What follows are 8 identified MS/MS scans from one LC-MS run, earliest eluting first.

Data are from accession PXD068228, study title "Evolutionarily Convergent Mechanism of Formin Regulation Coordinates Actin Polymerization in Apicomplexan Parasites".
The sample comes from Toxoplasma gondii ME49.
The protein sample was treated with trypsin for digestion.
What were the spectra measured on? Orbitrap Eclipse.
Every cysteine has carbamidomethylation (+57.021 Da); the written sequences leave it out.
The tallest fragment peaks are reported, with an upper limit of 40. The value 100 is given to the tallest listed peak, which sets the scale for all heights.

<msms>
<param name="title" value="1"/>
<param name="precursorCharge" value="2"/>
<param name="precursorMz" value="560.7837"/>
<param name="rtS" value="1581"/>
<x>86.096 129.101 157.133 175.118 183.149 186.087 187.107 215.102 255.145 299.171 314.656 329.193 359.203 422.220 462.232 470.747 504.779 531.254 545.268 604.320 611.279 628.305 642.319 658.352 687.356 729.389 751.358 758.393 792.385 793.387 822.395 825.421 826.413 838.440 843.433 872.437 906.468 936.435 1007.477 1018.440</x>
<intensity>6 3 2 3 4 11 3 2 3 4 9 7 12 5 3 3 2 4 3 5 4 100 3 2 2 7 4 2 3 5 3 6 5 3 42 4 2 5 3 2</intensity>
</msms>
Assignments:
* 175.118 = y1 +R
* 329.193 = y3 +PG
* 604.320 = y5 +FQ
* 751.358 = y6 +M[Oxidation]
* 822.395 = y7 +A
* 936.435 = y8 +N
* 1007.477 = y9 +A
* 299.171 = b3 +IAN
* 792.385 = b7
* 687.356 = y6-CH4SO
* 758.393 = y7-CH4SO
* 872.437 = y8-CH4SO
* 825.421 = b8-CH4SO
* 157.133 = a2
* 86.096 = immonium L/I
What it could be:
* IANAM[Oxidation]FQPGR | 99%
Modifications: oxidation on M5
Monoisotopic mass: 1119.5495 Da
Backbone bonds with an ion: 7 of 9
Taxon: Toxoplasma gondii

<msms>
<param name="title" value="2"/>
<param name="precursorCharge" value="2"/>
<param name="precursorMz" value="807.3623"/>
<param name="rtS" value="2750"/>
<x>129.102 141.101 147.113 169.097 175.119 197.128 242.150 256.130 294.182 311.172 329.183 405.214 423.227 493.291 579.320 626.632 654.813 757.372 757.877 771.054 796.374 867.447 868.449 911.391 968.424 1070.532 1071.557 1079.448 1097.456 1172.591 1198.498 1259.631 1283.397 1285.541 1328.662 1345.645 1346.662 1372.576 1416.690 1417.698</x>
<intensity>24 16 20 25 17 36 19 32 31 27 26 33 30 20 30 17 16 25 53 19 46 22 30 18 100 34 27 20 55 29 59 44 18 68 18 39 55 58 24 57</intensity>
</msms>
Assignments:
* 147.113 = y1 +K
* 294.182 = y2 +F
* 423.227 = y3 +E
* 579.320 = y5 +GV
* 796.374 = y7 +GC
* 911.391 = y8 +D
* 968.424 = y9 +G
* 1097.456 = y10 +E
* 1198.498 = y11 +T
* 1285.541 = y12 +S
* 1372.576 = y13 +S
* 242.150 = b3 +AGL
* 329.183 = b4 +S
* 129.102 = y1-H2O
* 405.214 = y3-H2O
* 1079.448 = y10-H2O
* 311.172 = b4-H2O
What it could be:
* AGLSSTEGDGCGVEFK | 99%
Modifications: only the fixed ones
Monoisotopic mass: 1612.7039 Da
Backbone bonds with an ion: 11 of 15
Taxon: Toxoplasma gondii

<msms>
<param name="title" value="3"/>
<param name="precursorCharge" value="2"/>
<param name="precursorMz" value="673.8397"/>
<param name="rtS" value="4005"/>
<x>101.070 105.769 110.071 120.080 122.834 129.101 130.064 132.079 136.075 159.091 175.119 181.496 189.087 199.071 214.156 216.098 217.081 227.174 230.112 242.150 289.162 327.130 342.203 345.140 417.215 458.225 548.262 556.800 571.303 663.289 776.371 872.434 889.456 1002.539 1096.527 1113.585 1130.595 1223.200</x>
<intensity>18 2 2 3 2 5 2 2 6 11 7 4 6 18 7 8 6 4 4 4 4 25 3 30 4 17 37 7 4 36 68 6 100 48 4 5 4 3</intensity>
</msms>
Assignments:
* 175.119 = y1 +R
* 289.162 = y2 +N
* 417.215 = y3 +Q
* 548.262 = y4 +M
* 663.289 = y5 +D
* 776.371 = y6 +L
* 889.456 = y7 +L
* 1002.539 = y8 +I
* 1130.595 = y9 +Q
* 217.081 = b2 +DT
* 345.140 = b3 +Q
* 458.225 = b4 +I
* 571.303 = b5 +L
* 872.434 = y7-NH3
* 556.800 = y9-H2O 2+
* 199.071 = b2-H2O
* 327.130 = b3-H2O
* 189.087 = a2
* 214.156 = internal QI-CO
* 227.174 = internal IL
* 230.112 = internal TQ
* 242.150 = internal QI
* 342.203 = internal LLD
* 101.070 = immonium Q
What it could be:
* DTQILLDMQNR | 99%
Modifications: none
Monoisotopic mass: 1345.6660 Da
Backbone bonds with an ion: 9 of 10
Taxon: Toxoplasma gondii

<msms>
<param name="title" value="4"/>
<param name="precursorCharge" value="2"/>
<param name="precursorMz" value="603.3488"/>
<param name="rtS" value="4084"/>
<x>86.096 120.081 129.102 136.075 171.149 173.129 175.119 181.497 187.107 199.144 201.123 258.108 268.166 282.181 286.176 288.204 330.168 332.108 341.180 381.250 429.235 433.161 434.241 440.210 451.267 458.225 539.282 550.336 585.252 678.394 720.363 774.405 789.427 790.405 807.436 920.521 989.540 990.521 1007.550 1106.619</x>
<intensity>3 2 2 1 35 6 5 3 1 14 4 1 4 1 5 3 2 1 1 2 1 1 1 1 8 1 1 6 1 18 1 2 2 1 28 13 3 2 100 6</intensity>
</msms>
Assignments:
* 175.119 = y1 +R
* 288.204 = y2 +I
* 451.267 = y3 +Y
* 550.336 = y4 +V
* 678.394 = y5 +Q
* 807.436 = y6 +E
* 920.521 = y7 +L
* 1007.550 = y8 +S
* 1106.619 = y9 +V
* 199.144 = b2 +VV
* 286.176 = b3 +S
* 434.241 = y3-NH3
* 789.427 = y6-H2O
* 790.405 = y6-NH3
* 989.540 = y8-H2O
* 990.521 = y8-NH3
* 268.166 = b3-H2O
* 381.250 = b4-H2O
* 171.149 = a2
* 173.129 = internal SL-CO
* 187.107 = internal VS
* 201.123 = internal SL
* 258.108 = internal EQ
* 330.168 = internal SLE
* 429.235 = internal VSLE
* 458.225 = internal SLEQ
* 86.096 = immonium L/I
* 136.075 = immonium Y
What it could be:
* VVSLEQVYIR | 99%
Modifications: none
Monoisotopic mass: 1204.6816 Da
Backbone bonds with an ion: 9 of 9
Taxon: Toxoplasma gondii

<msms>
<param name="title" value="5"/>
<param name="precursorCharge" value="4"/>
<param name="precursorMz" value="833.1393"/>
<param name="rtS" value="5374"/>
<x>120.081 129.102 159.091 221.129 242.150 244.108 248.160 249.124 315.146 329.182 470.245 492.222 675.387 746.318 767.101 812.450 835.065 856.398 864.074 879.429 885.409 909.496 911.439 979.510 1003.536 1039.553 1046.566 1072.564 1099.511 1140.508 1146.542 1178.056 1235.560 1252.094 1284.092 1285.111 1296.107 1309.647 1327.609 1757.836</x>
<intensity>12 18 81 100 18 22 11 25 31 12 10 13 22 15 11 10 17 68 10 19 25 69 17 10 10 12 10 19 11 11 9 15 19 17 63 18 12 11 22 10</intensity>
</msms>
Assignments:
* 248.160 = y2 +TK
* 675.387 = y5 +WLQ
* 812.450 = y6 +H
* 909.496 = y7 +P
* 1072.564 = y8 +Y
* 911.439 = y14 2+
* 1178.056 = y19 2+
* 1235.560 = y20 2+ +D
* 1284.092 = y21 2+ +P
* 856.398 = y21 3+
* 1327.609 = y22 2+ +S
* 885.409 = y22 3+
* 249.124 = b2 +TF
* 492.222 = b4 +WG
* 129.102 = y1-H2O
* 1252.094 = y21-CH4SO 2+
* 221.129 = a2
* 242.150 = internal LQ
* 244.108 = internal WG
* 315.146 = internal WGA
* 329.182 = internal GALS
* 120.081 = immonium F
* 159.091 = immonium W
What it could be:
* TFWGALSPDGTSCKPTM[Oxidation]EFQYPHWLQTK | 90%
Modifications: oxidation on M17
Monoisotopic mass: 3328.5322 Da
Backbone bonds with an ion: 12 of 27
Taxon: Toxoplasma gondii

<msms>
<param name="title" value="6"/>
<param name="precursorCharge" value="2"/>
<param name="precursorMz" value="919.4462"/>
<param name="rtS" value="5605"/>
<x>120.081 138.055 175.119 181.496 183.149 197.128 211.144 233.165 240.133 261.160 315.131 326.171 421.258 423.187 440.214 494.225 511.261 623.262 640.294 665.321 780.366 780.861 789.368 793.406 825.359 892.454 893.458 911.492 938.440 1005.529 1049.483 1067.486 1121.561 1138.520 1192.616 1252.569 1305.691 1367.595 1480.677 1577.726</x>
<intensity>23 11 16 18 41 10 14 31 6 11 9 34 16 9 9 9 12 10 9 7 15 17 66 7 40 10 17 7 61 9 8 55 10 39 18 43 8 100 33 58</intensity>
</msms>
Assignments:
* 175.119 = y1 +R
* 421.258 = y3 +FV
* 665.321 = y5 +ED
* 825.359 = y6 +C
* 938.440 = y7 +L
* 1067.486 = y8 +E
* 1138.520 = y9 +A
* 1252.569 = y10 +N
* 1367.595 = y11 +D
* 1480.677 = y12 +L
* 1577.726 = y13 +P
* 789.368 = y13 2+
* 261.160 = b2 +FL
* 1049.483 = y8-H2O
* 780.366 = y13-H2O 2+
* 780.861 = y13-NH3 2+
* 233.165 = a2
* 183.149 = internal LP-CO
* 211.144 = internal LP
* 315.131 = internal NAE
* 326.171 = internal PLD
* 440.214 = internal PLDN
* 640.294 = internal PLDNAE
* 120.081 = immonium F
What it could be:
* FLPLDNAELCEDFVR | 99%
Modifications: only the fixed ones
Monoisotopic mass: 1836.8716 Da
Backbone bonds with an ion: 11 of 14
Taxon: Toxoplasma gondii

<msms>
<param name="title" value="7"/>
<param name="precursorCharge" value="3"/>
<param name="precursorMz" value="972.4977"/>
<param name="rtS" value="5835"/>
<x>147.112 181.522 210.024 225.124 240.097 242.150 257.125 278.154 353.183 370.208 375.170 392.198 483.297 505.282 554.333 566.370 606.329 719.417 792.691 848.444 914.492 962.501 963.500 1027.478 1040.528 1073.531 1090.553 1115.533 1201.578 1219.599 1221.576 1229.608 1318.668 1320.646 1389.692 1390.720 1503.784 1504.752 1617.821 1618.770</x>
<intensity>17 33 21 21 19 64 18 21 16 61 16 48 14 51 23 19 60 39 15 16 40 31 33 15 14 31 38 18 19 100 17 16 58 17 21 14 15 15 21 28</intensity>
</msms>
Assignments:
* 147.112 = y1 +K
* 278.154 = y2 +M
* 392.198 = y3 +N
* 505.282 = y4 +L
* 606.329 = y5 +T
* 719.417 = y6 +L
* 848.444 = y7 +E
* 962.501 = y8 +N
* 1090.553 = y9 +Q
* 1219.599 = y10 +E
* 1318.668 = y11 +V
* 1389.692 = y12 +A
* 1617.821 = y14 +NN
* 242.150 = b2 +LQ
* 370.208 = b3 +Q
* 483.297 = b4 +L
* 554.333 = b5 +A
* 375.170 = y3-NH3
* 1073.531 = y9-NH3
* 1201.578 = y10-H2O
* 225.124 = b2-NH3
* 353.183 = b3-NH3
* 257.125 = internal QQ
* 963.500 = y8 M+1
What it could be:
* LQQLASTLTENVNNAVEQNELTLNMK | 99%
Modifications: none
Monoisotopic mass: 2914.4706 Da
Backbone bonds with an ion: 17 of 25
Taxon: Toxoplasma gondii

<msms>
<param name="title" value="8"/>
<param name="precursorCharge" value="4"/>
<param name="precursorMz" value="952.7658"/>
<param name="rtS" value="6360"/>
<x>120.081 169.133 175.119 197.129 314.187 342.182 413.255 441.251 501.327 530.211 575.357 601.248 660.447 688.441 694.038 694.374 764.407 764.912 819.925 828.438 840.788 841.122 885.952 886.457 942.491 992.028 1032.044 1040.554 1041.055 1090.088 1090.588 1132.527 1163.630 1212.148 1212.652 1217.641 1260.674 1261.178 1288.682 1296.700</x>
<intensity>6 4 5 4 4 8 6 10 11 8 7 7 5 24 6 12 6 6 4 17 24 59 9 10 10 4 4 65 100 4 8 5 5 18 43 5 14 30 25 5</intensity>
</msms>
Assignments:
* 175.119 = y1 +R
* 501.327 = y4 +IGR
* 764.407 = y15 2+
* 828.438 = y16 2+ +Q
* 885.952 = y17 2+ +D
* 942.491 = y18 2+ +L
* 992.028 = y19 2+ +V
* 1040.554 = y20 2+ +P
* 694.038 = y20 3+
* 1090.088 = y21 2+ +V
* 1163.630 = y22 2+ +F
* 1212.148 = y23 2+ +P
* 1260.674 = y24 2+ +P
* 840.788 = y24 3+
* 575.357 = b5
* 688.441 = b6 +I
* 1217.641 = b11
* 1288.682 = b12 +A
* 819.925 = y16-NH3 2+
* 1032.044 = y20-NH3 2+
* 660.447 = a6
* 169.133 = internal VP-CO
* 197.129 = internal VP
* 342.182 = internal PPF
* 441.251 = internal PPFV
* 530.211 = internal PTDTD
* 601.248 = internal PTDTDA
* 120.081 = immonium F
* 694.374 = y20 3+ M+1
* 764.912 = y15 2+ M+1
* 841.122 = y24 3+ M+1
* 886.457 = y17 2+ M+1
* 1041.055 = y20 2+ M+1
* 1090.588 = y21 2+ M+1
* 1212.652 = y23 2+ M+1
* 1261.178 = y24 2+ M+1
What it could be:
* KLVAYIPTDTDAPPFVPVLDQGGSLPIVCGADIGRR | 90%
Modifications: only the fixed ones
Monoisotopic mass: 3807.0029 Da
Backbone bonds with an ion: 15 of 35
Taxon: Toxoplasma gondii